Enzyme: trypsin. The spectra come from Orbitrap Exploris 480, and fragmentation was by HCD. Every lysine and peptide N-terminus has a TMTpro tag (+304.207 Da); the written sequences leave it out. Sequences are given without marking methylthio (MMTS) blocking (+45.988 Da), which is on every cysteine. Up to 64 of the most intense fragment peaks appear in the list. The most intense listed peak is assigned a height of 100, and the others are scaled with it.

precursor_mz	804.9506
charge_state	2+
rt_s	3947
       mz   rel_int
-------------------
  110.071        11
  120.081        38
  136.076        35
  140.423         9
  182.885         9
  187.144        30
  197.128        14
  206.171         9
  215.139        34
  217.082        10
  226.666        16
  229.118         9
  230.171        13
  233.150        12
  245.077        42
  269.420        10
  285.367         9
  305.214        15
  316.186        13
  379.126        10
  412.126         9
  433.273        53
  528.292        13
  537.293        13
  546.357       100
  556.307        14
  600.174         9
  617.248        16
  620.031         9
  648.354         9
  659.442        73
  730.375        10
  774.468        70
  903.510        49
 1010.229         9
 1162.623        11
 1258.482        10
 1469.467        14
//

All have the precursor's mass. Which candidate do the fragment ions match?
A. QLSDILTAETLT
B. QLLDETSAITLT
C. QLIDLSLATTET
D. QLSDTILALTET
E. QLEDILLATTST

B, sequence QLLDETSAITLT. In terms of matched b and y ions, the counts are 3 for A, 7 for B, 4 for C, 2 for D and 3 for E.

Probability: 99%
Peak annotations:
y2-H2O 215.139
DE-CO internal 217.082
LD internal 229.118
y2 233.150
DE internal 245.077
whole tag 305.214
y3-H2O 316.186
b1 433.273
b2 546.357
b3 659.442
b4 774.468
b5 903.510
b8 1162.623